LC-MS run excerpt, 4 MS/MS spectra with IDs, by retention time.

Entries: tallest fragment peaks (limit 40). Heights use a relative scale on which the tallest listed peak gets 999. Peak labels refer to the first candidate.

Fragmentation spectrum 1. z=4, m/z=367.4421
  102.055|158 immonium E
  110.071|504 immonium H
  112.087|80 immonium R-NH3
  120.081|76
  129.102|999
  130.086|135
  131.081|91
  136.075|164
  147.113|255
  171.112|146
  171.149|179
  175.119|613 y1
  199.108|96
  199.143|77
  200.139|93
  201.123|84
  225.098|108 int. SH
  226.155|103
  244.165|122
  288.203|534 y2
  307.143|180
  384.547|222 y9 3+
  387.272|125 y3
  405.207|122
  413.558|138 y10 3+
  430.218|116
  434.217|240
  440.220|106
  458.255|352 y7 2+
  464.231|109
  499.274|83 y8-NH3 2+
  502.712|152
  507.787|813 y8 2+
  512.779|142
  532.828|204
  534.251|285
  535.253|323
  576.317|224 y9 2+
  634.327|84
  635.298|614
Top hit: NNSHVNREEVIR [firm, 99%]
Taxon: Homo sapiens

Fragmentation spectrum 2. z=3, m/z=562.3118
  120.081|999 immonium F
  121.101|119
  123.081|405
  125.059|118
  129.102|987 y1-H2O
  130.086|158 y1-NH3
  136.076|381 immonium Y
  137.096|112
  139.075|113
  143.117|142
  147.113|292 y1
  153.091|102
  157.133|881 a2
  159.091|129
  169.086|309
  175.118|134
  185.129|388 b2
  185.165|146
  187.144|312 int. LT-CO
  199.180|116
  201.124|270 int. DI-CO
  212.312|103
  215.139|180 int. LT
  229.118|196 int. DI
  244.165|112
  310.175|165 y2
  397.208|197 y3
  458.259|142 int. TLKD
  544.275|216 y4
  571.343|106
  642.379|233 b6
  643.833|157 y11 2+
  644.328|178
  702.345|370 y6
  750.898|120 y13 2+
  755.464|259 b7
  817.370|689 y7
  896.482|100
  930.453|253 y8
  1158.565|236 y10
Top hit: ALTLKDILN[Deamidated]GTFSYK [firm, 99%]
Taxon: Homo sapiens

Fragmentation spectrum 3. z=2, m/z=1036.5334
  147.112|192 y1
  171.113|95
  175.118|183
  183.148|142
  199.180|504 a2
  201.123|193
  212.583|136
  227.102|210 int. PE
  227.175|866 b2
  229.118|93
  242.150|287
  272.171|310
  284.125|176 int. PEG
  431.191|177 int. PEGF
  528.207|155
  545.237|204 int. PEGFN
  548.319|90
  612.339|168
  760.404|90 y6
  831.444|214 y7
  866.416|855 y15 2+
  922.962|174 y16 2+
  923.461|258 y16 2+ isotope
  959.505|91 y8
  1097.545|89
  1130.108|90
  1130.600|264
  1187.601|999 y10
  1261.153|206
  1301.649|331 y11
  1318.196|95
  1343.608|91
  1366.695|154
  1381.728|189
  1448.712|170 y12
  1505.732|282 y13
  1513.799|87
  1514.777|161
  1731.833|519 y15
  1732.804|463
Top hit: ILLPEGFNPMQALEELEK with an M+1 precursor [good, 90%]
Taxon: Homo sapiens

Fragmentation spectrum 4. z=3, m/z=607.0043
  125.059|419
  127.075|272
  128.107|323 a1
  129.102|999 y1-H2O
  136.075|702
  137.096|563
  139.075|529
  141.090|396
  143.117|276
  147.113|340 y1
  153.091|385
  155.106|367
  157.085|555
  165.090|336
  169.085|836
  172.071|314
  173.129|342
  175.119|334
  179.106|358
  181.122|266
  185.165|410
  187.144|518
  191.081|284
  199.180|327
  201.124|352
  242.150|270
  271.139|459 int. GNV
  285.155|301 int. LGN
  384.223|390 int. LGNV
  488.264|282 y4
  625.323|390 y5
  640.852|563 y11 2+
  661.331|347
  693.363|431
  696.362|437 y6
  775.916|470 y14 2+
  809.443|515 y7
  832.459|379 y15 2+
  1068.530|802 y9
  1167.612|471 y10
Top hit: [Acetyl]-LLGNVLVC[Carbamidomethyl]VLAHHFGK [firm, 99%]
Taxon: Homo sapiens

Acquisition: Taxon: Homo sapiens. Sample conditions: material: lung tissue; clinical group: adjacent non-malignant lung tissue; method: nanoLC-MS/MS, Q Exactive Plus, data-dependent, label-free. The digestion used trypsin. Fragmentation mode: HCD.